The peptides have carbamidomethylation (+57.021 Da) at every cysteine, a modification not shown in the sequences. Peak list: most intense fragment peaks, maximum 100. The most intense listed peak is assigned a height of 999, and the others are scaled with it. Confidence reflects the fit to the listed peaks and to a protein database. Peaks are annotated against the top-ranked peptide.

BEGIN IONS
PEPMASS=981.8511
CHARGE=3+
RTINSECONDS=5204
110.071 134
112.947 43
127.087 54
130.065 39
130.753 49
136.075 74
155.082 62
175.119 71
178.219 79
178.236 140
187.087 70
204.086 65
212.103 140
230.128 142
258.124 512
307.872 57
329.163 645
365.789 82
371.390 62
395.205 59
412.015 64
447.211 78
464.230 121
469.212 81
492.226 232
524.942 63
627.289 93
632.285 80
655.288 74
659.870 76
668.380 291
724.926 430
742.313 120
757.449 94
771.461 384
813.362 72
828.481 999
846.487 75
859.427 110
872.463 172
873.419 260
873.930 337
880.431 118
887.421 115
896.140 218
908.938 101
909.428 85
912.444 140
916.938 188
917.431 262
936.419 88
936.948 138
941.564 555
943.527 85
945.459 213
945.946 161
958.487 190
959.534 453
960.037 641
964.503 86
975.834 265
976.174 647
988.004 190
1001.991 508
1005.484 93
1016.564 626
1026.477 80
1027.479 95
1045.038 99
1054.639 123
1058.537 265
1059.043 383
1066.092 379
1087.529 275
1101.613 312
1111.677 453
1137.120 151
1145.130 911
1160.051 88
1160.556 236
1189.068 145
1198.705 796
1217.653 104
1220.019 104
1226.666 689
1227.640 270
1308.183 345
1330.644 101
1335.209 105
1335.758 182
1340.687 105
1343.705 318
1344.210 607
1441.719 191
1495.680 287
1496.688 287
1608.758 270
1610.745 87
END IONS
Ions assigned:
- y1, 175.119
- y6, 771.461
- y7, 828.481
- y8, 941.564
- y9, 1054.639
- y10, 1111.677
- y11, 1198.705
- y12, 1335.758
- y12++, 668.380
- y13++, 724.926
- y15++, 846.487
- y17++, 959.534
- y18++, 1016.564
- y19++, 1066.092
- y20++, 1101.613
- y21++, 1145.130
- y22++, 1226.666
- y23++, 1308.183
- y23+++, 872.463
- y24++, 1343.705
- y24+++, 896.140
- b2, 258.124
- b3, 329.163
- b4, 492.226
- b5, 655.288
- b6, 742.313
- b7, 813.362
- b9, 1026.477
- b13, 1495.680
- b14, 1608.758
- b15++, 873.419
- b16++, 916.938
- b17++, 945.459
- b18++, 1001.991
- b19++, 1058.537
- y12-NH3++, 659.870
- y22-H2O++, 1217.653
- y24-NH3++, 1335.209
- b17-NH3++, 936.948
- a2, 230.128
- a4, 464.230
- prec-H2O+++, 975.834
- prec-NH3+++, 976.174
- internal-GP-CO, 127.087
- internal-GP, 155.082
- internal-NP, 212.103
- internal-IHSG, 395.205
- immonium H, 110.071
- immonium Y, 136.075
- y17++ isotope, 960.037
- b9 isotope, 1027.479
- b19++ isotope, 1059.043
- y24++ isotope, 1344.210
- b13 isotope, 1496.688
Proposed peptide: AWAYYSAVNPEKDIHSGLIGPLLICR (almost certain, 99%)
Error: +6.9 ppm
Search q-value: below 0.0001
Order taken from the database: A1-W2, P10-E11, K12-D13, P21-C25

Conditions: Peptides were generated by digestion with trypsin. Recorded with HCD fragmentation (instrument: Orbitrap Fusion Lumos).